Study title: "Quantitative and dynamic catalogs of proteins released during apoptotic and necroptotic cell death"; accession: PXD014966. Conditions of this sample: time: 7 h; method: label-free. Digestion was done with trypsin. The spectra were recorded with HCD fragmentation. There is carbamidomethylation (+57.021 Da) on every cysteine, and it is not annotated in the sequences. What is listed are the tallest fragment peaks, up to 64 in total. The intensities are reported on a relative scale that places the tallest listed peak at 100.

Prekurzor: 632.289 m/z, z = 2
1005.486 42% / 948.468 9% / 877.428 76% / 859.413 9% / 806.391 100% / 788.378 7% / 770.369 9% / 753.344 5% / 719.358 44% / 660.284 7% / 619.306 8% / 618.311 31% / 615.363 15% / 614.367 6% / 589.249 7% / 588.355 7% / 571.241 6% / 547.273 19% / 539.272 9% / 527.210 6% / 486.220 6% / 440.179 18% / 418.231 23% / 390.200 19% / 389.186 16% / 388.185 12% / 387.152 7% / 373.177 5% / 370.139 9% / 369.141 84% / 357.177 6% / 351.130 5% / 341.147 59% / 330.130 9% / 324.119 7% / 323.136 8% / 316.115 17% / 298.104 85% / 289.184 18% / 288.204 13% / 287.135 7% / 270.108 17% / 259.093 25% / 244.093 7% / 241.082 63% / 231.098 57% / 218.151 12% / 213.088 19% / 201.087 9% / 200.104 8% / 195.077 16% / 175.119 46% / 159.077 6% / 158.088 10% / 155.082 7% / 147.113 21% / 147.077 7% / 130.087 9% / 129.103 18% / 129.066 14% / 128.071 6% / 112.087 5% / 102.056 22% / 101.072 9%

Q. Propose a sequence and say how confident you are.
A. EEGAASTAEEAAK (very high, 99%)

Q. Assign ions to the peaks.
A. {"806.391": "y8+", "298.104": "b3-H2O+", "369.141": "b4-H2O+", "877.428": "y9+", "241.082": "b2-H2O+", "231.098": "a2+", "719.358": "y7+", "1005.486": "y11+", "618.311": "y6+", "259.093": "b2+", "418.231": "y4+", "102.056": "a1+", "147.113": "y1+", "547.273": "y5+", "129.103": "y1-H2O+", "440.179": "b5-H2O+", "316.115": "b3+", "129.066": "int GA", "218.151": "y2+", "101.072": "int GA-CO", "130.087": "y1-NH3+", "948.468": "y10+", "330.130": "int AEE", "201.087": "int AE", "859.413": "y9-H2O+", "200.104": "int GAA", "788.378": "y8-H2O+", "387.152": "b4+", "287.135": "int GAAS", "159.077": "int AS", "527.210": "b6-H2O+"}

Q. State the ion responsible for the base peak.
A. For m/z 806.391, the assignment is y8+: the last 8 residues (STAEEAAK), charge 1+.